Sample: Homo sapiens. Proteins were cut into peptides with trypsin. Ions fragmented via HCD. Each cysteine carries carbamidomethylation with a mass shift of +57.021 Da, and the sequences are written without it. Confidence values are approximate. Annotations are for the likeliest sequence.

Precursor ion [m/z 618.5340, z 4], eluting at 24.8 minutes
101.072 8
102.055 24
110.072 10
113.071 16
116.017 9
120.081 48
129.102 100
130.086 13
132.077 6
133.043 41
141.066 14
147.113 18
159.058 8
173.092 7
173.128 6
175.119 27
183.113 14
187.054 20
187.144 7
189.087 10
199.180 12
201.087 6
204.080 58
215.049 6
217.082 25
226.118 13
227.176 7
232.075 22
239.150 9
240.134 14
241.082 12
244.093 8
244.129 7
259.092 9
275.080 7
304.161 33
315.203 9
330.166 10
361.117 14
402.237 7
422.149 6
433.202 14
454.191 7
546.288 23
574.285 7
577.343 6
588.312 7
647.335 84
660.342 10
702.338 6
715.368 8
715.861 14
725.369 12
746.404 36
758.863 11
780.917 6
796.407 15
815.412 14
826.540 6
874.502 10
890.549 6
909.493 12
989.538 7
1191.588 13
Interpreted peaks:
m/z 175.12: y1+ +R
m/z 304.16: y2+ +E
m/z 433.20: y3+ +E
m/z 546.29: y4+ +L
m/z 647.34: y5+ +T
m/z 746.40: y6+ +V
m/z 874.50: y7+ +K
m/z 1191.59: y10+ +SDD
m/z 660.34: y11++ +K
m/z 780.92: y13++ +IQ
m/z 232.08: b2+ +CA
m/z 361.12: b3+ +E
m/z 715.37: y12-H2O++
m/z 715.86: y12-NH3++
m/z 133.04: a1+
m/z 204.08: a2+
m/z 173.09: AE-CO internal
m/z 201.09: AE internal
m/z 241.08: EE-H2O internal
m/z 244.09: EN internal
m/z 244.13: DK internal
m/z 259.09: EE internal
m/z 275.08: NC internal
m/z 422.15: NCF internal
m/z 101.07: imm. Q
m/z 102.06: imm. E
m/z 120.08: imm. F
Proposed sequence: CAEENCFIQKSDDKVTLEER
Chance of being right: 99%
Close rivals: none in contention
PTMs: only the fixed ones
Molecular formula: C101H163N29O39S2
Mass error: -1.4 ppm
Bonds covered: 12 of 19
Species: Homo sapiens
Precursor neutral mass: 2470.107 Da
Order not fixed by the main ion series: C1-A2, E4-F7, I8-Q9, S11-D13